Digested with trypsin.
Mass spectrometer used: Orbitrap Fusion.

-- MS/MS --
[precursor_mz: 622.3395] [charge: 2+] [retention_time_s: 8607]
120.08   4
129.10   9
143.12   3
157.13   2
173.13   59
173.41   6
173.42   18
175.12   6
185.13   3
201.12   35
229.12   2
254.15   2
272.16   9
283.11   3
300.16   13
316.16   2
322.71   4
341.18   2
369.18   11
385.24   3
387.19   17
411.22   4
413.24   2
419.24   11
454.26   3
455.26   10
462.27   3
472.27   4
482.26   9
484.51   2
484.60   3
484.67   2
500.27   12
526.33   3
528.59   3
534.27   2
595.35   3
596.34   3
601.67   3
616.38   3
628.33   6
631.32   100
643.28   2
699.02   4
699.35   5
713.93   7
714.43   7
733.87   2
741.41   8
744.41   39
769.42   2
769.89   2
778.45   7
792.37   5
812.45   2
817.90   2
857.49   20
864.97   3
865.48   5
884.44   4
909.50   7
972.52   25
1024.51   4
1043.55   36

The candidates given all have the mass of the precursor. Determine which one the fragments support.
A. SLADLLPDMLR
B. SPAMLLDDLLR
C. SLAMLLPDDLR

Option A.

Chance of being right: 0.99
Labelled peaks:
m/z 175.12: y1 +R
m/z 419.24: y3 +ML
m/z 534.27: y4 +D
m/z 631.32: y5 +P
m/z 744.41: y6 +L
m/z 857.49: y7 +L
m/z 972.52: y8 +D
m/z 1043.55: y9 +A
m/z 201.12: b2 +SL
m/z 272.16: b3 +A
m/z 387.19: b4 +D
m/z 500.27: b5 +L
m/z 254.15: b3-H2O
m/z 369.18: b4-H2O
m/z 482.26: b5-H2O
m/z 595.35: b6-H2O
m/z 173.13: a2
m/z 472.27: a5
m/z 157.13: internal LA-CO
m/z 185.13: internal LA
m/z 229.12: internal DL
m/z 300.16: internal LAD
m/z 413.24: internal LADL